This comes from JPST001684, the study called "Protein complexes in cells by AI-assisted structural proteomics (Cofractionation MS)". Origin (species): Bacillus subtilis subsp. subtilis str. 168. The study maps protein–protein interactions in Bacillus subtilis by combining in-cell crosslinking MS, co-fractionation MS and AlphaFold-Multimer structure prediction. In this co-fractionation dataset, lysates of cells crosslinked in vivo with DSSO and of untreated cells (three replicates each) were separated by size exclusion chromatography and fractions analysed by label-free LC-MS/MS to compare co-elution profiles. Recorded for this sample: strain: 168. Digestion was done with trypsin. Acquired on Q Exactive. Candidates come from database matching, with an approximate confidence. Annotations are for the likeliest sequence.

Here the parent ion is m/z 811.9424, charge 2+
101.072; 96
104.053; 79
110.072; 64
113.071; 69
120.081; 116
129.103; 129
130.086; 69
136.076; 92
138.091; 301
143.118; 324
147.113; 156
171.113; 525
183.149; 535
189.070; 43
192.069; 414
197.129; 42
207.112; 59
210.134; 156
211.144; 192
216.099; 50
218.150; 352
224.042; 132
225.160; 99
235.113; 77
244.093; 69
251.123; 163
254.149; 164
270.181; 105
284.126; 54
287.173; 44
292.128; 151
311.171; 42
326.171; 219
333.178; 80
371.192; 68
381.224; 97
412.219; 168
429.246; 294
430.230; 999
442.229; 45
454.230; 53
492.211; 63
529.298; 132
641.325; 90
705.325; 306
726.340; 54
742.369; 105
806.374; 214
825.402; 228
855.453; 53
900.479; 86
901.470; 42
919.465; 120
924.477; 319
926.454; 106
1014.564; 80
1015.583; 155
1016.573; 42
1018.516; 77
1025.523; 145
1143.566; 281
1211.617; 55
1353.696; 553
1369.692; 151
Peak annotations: 101.07: immonium Q, 129.10: y1-H2O+, 130.09: y1-NH3+, 143.12: a2+, 147.11: y1+, 171.11: b2+, 218.15: y2+, 270.18: b3+, 284.13: internal-PN[Deamidated]A, 326.17: internal-PID, 333.18: y3+, 412.22: y4-H2O+, 430.23: y4+, 442.23: y9-NH3++, 454.23: internal-PIDQ, 529.30: y5+, 900.48: y9+, 1143.57: y11+, 1353.70: y13+
What it could be: {"GIVPIDQSGQVVPN[Deamidated]AK": "99%"}
Mods: deamidation on N14; Molecular formula: C71H119N19O24; Theoretical neutral mass: 1621.8675 Da; Error: +1.7 ppm; Cleavages seen: 9 of 15; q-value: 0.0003; Source protein: Uncharacterized isochorismatase family protein YwoC (ywoC, P94573); Observed mass: 1621.870 Da; Stretches of unproven order: G1-I2, P4-I5, D6-Q7, S8-V11